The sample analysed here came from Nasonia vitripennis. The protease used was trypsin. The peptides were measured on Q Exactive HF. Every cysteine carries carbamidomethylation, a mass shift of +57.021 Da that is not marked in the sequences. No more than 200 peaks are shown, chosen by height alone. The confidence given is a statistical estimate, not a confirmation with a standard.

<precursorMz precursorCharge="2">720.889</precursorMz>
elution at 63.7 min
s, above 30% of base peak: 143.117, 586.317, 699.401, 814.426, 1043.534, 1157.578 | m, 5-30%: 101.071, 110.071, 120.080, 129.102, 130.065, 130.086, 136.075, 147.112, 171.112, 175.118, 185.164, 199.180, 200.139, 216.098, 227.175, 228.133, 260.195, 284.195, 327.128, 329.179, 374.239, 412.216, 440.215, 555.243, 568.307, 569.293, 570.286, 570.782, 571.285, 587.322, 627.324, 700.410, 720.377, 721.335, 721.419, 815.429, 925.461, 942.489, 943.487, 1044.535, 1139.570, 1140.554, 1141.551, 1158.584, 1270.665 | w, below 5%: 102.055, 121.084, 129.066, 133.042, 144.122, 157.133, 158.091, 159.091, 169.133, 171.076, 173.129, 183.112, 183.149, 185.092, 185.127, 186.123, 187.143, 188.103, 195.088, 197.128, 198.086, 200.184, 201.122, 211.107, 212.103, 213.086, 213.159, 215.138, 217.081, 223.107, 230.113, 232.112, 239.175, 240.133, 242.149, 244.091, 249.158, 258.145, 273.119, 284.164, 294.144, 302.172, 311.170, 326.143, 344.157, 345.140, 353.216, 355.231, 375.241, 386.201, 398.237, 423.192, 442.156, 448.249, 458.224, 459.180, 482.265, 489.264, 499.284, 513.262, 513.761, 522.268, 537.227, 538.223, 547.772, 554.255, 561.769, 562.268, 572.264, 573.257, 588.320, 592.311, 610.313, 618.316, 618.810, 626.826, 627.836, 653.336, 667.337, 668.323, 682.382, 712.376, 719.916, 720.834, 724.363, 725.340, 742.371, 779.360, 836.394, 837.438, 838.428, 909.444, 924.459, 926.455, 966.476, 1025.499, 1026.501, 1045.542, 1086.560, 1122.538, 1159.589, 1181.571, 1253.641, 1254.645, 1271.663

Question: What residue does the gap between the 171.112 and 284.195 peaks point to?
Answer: A residue mass of 113.084, that of leucine or isoleucine (L/I), matches the observed gap of 113.083.

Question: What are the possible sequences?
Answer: GIINTQDLPDNLK
ID confidence: 0.99

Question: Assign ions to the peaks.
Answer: 147.112 y1, 260.195 y2, 374.239 y3, 489.264 y4, 586.317 y5, 699.401 y6, 814.426 y7, 942.489 y8, 1043.534 y9, 522.268 y9(2+), 1157.578 y10, 1270.665 y11, 171.112 b2, 284.195 b3, 398.237 b4, 499.284 b5, 742.371 b7, 1181.571 b11, 129.102 y1-H2O, 130.086 y1-NH3, 568.307 y5-H2O, 569.293 y5-NH3, 682.382 y6-NH3, 925.461 y8-NH3, 513.262 y9-H2O(2+), 1139.570 y10-H2O, 1140.554 y10-NH3, 570.286 y10-H2O(2+), 1253.641 y11-NH3, 626.826 y11-H2O(2+), 627.324 y11-NH3(2+), 482.265 b5-NH3, 610.313 b6-NH3, 724.363 b7-H2O, 725.340 b7-NH3, 837.438 b8-H2O, 838.428 b8-NH3, 143.117 a2, 712.376 precursor-NH3(2+), 185.092 internal PD-CO, 188.103 internal NT-CO, 198.086 internal NT-H2O, 199.180 internal II-CO, 200.139 internal IN-CO, 212.103 internal TQ-H2O, 213.086 internal PD, 216.098 internal NT, 227.175 internal II, 228.133 internal IN, 230.113 internal TQ, 244.091 internal QD, 311.170 internal INT-H2O, 326.143 internal NTQ-H2O, 327.128 internal PDN, 329.179 internal INT, 344.157 internal NTQ, 345.140 internal TQD, 440.215 internal LPDN, 458.224 internal TQDL, 459.180 internal NTQD, 101.071 imm. Q, 144.122 a2 iso1, 200.184 internal II-CO iso1, 375.241 y3 iso1, 513.761 y9-H2O(2+) iso1, 587.322 y5 iso1, 588.320 y5 iso2, 700.410 y6 iso1, 815.429 y7 iso1, 943.487 y8 iso1, 1044.535 y9 iso1, 1045.542 y9 iso2, 1141.551 y10-NH3 iso1, 1158.584 y10 iso1, 1159.589 y10 iso2, 1254.645 y11-NH3 iso1, 1271.663 y11 iso1

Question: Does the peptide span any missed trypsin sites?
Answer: Zero missed sites.

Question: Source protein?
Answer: Presequence protease, mitochondrial (A0A7M7PZH9), residues 610 to 622.